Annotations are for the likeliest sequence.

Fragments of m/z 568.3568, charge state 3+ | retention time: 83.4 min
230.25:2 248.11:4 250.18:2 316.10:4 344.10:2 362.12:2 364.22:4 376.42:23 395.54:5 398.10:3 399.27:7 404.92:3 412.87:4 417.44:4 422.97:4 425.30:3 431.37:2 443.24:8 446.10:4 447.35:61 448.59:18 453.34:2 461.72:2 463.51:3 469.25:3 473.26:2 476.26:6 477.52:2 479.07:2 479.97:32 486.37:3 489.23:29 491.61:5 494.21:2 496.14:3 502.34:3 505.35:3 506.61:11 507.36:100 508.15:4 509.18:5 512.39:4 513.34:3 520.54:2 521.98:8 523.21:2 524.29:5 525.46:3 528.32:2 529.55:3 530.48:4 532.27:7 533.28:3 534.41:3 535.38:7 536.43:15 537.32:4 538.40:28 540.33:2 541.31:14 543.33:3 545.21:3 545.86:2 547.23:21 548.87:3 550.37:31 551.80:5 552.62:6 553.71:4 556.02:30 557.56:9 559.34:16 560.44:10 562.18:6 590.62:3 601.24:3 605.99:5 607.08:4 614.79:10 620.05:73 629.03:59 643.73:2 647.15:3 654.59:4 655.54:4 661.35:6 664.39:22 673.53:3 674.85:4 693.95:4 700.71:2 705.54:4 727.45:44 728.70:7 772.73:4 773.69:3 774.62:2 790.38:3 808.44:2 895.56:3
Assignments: 376.42: y1 +K(tmt) | 447.35: y2 +A | 808.44: y5 +M(ox)TI | 489.23: y7(2+) +PA | 727.45: b4 | 895.56: b6 +PA | 521.98: b7(2+) +M(ox) | 629.03: b9(2+) +TI | 664.39: b10(2+) +A | 479.97: y7-H2O(2+) | 536.43: y8-H2O(2+) | 620.05: b9-H2O(2+)
Ranked matches:
1) (tmt)-TLK(ac)IPAM(ox)TIAK(tmt)	99%
Modifications: a TMT 6/10/11-plex tag on the N-terminus, acetylation on K3, oxidation on M7 and a TMT 6/10/11-plex tag on K11; Formula: C72[13C]8H141N15[15N]2O20S; Mass error: +1.0 ppm; Explained intensity: 39%; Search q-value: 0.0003; Source protein: 60 kDa heat shock protein, mitochondrial (HSPD1, P10809); Residues: 471-481; Protein's organism: Homo sapiens; Precursor neutral mass: 1702.049 Da

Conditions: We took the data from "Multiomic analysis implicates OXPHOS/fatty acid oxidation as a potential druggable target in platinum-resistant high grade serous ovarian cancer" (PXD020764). Organism(s): Homo sapiens. Paired high grade serous ovarian cancer cell lines taken from three patients before and after acquiring platinum resistance were treated with carboplatin (8 and 24 hours) or vehicle, in biological triplicate, and profiled by multiomics to find pathways linked to resistance. These runs are the acetylome of the cell lines, multiplexed as six TMT-10plex groups, each with a pooled bridge channel. The sample: material: cells; health: high grade serous ovarian cancer; extract: acetyl-lysine peptide enrichment (acetylome); multiplexed conditions: cell line pairs (platinum-sensitive and resistant), carboplatin 8 h, 24 h or vehicle, plus bridge channel. Digestion of the proteins employed trypsin. Measured on Orbitrap Fusion (CID). MS2 resolution: low (0.5 m/z tolerance).